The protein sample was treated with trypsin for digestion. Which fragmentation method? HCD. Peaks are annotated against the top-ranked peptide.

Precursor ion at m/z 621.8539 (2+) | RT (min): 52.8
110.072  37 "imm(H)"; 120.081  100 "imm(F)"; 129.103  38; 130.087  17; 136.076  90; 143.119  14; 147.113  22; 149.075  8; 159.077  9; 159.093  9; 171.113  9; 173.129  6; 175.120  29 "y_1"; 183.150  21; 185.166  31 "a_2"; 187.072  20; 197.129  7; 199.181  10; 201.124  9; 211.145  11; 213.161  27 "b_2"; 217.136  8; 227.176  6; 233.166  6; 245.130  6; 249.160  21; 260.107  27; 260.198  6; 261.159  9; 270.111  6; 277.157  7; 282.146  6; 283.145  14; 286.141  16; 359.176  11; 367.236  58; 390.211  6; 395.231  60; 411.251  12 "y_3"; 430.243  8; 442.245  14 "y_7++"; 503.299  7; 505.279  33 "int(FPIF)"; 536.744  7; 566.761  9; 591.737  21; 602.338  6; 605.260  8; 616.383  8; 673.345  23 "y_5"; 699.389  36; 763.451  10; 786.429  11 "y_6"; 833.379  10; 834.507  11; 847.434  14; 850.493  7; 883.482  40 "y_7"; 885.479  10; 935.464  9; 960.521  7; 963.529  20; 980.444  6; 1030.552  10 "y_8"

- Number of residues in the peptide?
  Residues: 10.

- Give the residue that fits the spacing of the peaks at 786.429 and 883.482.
  gap=97.053; residue=proline (P); residue mass=97.053

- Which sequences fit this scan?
  VLFPIFDHVR - 99%